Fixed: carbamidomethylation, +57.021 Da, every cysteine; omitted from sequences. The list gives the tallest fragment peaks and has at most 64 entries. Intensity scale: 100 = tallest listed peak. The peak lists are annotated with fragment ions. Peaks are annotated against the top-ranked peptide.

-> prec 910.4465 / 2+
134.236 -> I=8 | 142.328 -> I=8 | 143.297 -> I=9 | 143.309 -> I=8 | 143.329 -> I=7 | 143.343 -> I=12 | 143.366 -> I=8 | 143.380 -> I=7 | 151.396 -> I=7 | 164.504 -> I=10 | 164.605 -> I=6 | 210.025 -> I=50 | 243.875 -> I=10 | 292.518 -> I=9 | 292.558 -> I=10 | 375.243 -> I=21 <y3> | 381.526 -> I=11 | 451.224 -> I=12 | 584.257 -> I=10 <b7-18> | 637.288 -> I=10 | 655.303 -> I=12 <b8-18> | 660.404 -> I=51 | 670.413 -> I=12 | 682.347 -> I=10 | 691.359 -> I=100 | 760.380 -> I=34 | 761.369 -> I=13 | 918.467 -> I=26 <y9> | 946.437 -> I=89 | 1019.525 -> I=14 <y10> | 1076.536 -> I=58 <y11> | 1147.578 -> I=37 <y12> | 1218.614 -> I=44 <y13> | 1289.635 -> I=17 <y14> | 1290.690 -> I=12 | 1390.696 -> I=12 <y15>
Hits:
* EAAGTTAAAGTGGATEQPPR[Label:13C(6)] | high, 90%
Chemical formula: C67[13C]6H120N24O30 | Precursor error: -1.0 ppm | Share of listed intensity explained: 32% | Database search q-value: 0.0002 | Stretches of unproven order: E1-T5, G12-Q17, P18-R20

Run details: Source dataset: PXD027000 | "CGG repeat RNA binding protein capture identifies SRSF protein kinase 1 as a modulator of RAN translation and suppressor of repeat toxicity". The sample derives from Homo sapiens. Triplex SILAC HEK293T, PP7-tagged RNA baits captured with PCP-3xFLAG on M2 FLAG beads; on-bead DTT reduction and trypsin digestion; 50 cm PepMap C18 nano-LC, 180 min gradient; Orbitrap Fusion. Sample details: strain: HEK293T; material: cells; extract: FLAG pull-down of PP7-tagged RNA. Digestion was done with trypsin. Instrument: Orbitrap Fusion, HCD.